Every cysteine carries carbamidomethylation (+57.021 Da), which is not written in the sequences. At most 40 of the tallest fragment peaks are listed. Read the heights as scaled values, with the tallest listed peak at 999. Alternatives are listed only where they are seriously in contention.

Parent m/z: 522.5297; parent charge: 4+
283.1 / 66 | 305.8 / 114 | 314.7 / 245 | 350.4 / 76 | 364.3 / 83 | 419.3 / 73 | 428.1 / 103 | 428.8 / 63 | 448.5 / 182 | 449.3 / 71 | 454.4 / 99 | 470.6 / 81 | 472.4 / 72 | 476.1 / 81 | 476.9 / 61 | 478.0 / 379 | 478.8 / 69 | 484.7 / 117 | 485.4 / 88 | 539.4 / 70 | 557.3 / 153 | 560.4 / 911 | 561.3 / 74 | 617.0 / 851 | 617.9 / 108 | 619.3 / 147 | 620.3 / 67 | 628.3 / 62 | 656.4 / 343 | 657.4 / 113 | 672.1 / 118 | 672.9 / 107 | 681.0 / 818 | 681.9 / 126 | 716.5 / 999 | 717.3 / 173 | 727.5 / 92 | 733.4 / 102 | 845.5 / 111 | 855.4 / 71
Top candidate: VRVDSVAQLAEVEASEKEK
Reliability: 0.90
Could also be: none close
PTMs: none
Formula: C88H151N25O33
Cleavages seen: 6 of 18
From protein: CCT-beta (TCDM_04540, V5BL37)
Species: Trypanosoma cruzi
Measured neutral mass: 2086.090 Da
What each peak is: 350.4 y9 3+ | 364.3 b7 2+ | 454.4 y12 3+ | 478.0 y13 3+ | 484.7 b9 2+ | 539.4 b5-H2O | 557.3 b5 | 560.4 y10 2+ | 617.0 y11 2+ | 628.3 a6 | 656.4 b6 | 657.4 b6 iso1 | 681.0 y12 2+ | 716.5 y13 2+ | 727.5 b7 | 855.4 b8

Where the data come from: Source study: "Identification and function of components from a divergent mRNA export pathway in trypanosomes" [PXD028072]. The sample comes from Trypanosoma cruzi Dm28c. enzyme=trypsin. Instrument: LTQ Orbitrap XL ETD. Fragment masses are of low resolution, good to about 0.5 m/z.